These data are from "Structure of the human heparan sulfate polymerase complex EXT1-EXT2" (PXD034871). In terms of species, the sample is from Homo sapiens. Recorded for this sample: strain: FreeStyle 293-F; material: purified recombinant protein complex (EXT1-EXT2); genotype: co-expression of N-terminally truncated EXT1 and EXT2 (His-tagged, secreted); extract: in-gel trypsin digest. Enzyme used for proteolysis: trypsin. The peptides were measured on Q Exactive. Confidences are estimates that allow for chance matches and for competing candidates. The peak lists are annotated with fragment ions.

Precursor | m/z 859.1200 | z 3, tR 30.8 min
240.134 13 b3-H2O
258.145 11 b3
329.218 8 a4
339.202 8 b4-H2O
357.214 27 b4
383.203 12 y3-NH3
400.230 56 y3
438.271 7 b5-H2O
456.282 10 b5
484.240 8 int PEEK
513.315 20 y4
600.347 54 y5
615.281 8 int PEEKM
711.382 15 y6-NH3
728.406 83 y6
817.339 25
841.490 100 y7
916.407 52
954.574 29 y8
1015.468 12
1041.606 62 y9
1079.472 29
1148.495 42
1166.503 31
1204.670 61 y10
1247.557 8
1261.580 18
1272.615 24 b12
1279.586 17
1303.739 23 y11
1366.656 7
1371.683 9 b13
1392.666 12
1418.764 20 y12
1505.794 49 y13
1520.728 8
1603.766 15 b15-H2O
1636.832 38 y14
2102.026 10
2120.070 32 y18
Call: ASVVVPEEKMSDVYSILQSIPQR
Certainty: confident, 99%
Molecular formula: C113H187N29O37S
Calculated monoisotopic mass: 2574.3363 Da
Precursor error: +0.7 ppm
Backbone bonds with an ion: 15 of 22
Source protein: Exostosin-2 (EXT2, Q93063)
Observed mass: 2574.338 Da